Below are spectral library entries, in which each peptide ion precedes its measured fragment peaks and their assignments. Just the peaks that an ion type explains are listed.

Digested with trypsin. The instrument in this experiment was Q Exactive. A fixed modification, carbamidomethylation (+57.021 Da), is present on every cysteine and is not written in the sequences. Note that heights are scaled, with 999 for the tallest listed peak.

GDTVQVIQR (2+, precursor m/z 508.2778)
175.119 , 809 "y1"
256.093 , 406 "b3-H2O"
274.104 , 328 "b3"
286.151 , 125 "y2-NH3"
303.179 , 392 "y2"
416.264 , 756 "y3"
483.222 , 125 "b5-H2O"
499.770 , 134 "precursor-NH3(2+)"
515.339 , 491 "y4"
643.401 , 999 "y5"
ID confidence: 0.99

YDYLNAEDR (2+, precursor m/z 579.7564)
175.119 , 452 "y1"
251.103 , 692 "a2"
279.098 , 526 "b2"
290.147 , 140 "y2"
419.193 , 159 "y3"
490.224 , 255 "y4"
587.245 , 171 "y5-NH3"
604.275 , 999 "y5"
717.346 , 737 "y6"
880.413 , 925 "y7"
995.444 , 560 "y8"
ID confidence: 0.99

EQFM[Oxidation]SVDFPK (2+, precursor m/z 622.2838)
226.156 , 81 "y2-H2O"
240.099 , 374 "b2-H2O"
241.083 , 124 "b2-NH3"
244.166 , 999 "y2"
258.111 , 87 "b2"
295.114 , 74 "FM[Oxidation] internal"
387.167 , 326 "b3-H2O"
391.237 , 420 "y3"
506.263 , 147 "y4"
692.367 , 478 "y6"
839.405 , 129 "y7"
ID confidence: 0.99

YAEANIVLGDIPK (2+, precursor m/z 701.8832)
129.102 , 86 "y1-H2O"
136.076 , 999 "Imm-Y"
201.088 , 101 "AE internal"
207.113 , 579 "a2"
235.108 , 554 "b2"
244.166 , 683 "y2"
364.150 , 132 "b3"
529.301 , 130 "y5"
549.236 , 81 "b5"
642.381 , 294 "y6"
741.452 , 420 "y7"
1039.612 , 234 "y10"
ID confidence: 0.99